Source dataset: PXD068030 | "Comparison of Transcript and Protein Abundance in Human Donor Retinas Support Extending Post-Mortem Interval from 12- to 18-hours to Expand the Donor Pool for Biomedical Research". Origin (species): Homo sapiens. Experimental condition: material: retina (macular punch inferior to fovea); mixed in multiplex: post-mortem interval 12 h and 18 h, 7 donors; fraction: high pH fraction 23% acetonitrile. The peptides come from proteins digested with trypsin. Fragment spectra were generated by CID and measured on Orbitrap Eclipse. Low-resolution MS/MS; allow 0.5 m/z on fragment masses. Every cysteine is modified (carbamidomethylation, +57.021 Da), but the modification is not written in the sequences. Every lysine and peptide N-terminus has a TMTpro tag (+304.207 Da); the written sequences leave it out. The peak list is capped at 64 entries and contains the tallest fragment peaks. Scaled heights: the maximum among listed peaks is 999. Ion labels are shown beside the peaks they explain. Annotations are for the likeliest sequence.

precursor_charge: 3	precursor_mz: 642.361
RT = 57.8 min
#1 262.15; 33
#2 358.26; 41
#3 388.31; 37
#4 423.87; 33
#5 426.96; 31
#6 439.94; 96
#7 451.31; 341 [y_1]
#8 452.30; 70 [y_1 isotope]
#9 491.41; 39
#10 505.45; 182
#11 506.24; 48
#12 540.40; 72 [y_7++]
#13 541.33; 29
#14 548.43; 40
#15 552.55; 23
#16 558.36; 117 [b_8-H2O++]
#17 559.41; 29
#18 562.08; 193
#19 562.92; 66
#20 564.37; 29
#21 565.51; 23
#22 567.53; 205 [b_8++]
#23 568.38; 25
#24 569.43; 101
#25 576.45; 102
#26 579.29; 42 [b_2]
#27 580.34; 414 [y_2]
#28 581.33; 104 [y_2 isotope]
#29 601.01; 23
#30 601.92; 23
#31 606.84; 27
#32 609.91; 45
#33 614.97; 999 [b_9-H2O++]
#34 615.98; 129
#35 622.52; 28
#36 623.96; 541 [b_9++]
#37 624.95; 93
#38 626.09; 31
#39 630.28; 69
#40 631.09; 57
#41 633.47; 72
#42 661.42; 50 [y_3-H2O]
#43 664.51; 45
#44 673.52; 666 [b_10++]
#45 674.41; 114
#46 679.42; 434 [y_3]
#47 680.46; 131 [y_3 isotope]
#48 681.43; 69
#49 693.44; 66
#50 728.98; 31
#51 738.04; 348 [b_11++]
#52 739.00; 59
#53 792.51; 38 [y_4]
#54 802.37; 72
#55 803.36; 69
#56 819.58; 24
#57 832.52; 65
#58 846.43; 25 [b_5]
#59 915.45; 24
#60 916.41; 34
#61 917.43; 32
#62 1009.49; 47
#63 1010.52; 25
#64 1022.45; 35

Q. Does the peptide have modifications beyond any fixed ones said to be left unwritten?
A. No modification to report.

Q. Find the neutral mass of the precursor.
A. 1924.061 Da [(m/z − 1.00728) × 3].

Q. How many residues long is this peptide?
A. Its length is 12 residues.

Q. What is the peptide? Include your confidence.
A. CNPGLADTIVEK (very high)

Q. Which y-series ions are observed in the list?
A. y1, y2, y3, y4 and y7.